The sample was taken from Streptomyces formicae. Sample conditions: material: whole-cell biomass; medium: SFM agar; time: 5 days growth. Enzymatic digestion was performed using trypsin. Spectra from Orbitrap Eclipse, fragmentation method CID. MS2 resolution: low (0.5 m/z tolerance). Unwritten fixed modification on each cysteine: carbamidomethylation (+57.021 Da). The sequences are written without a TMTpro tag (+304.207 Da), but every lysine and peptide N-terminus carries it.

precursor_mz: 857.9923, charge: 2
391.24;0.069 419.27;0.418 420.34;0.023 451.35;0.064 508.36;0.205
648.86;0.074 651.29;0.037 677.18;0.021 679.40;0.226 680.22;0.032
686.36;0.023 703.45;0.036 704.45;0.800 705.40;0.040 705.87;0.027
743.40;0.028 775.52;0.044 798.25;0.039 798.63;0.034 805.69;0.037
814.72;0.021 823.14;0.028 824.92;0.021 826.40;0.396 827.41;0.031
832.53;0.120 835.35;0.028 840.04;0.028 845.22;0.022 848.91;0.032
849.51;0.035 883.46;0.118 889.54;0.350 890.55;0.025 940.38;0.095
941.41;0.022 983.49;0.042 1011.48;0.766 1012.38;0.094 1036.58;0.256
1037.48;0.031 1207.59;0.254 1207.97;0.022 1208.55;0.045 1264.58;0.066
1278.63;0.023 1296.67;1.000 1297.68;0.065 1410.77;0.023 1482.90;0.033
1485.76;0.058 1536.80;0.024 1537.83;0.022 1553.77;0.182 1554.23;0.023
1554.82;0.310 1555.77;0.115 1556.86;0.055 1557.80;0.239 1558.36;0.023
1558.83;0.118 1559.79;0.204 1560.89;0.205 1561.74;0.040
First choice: NPYFGGAPVGK
Chance of being right: 99%
Competing matches: none in contention
PTMs: only the fixed ones
Formula: C68[13C]14H125N15[15N]4O20
Theoretical neutral mass: 1713.9699 Da
Precursor error: +0.1 ppm
Share of listed intensity explained: 72%
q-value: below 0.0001
Observed mass: 1713.970 Da
Residues the ladder does not order: P2-Y3, P8-V9
Peaks accounted for:
451.35: y1 +K
508.36: y2 +G
704.45: y4 +PV
775.52: y5 +A
832.53: y6 +G
889.54: y7 +G
1036.58: y8 +F
1296.67: y10 +PY
648.86: y10^2+
419.27: b1 +N
679.40: b3 +PY
826.40: b4 +F
883.46: b5 +G
940.38: b6 +G
1011.48: b7 +A
1207.59: b9 +PV
1264.58: b10 +G
686.36: y4-H2O
391.24: a1
651.29: a3
983.49: a7
420.34: b1 isotope
680.22: b3 isotope
705.40: y4 isotope
827.41: b4 isotope
890.55: y7 isotope
941.41: b6 isotope
1012.38: b7 isotope
1037.48: y8 isotope
1297.68: y10 isotope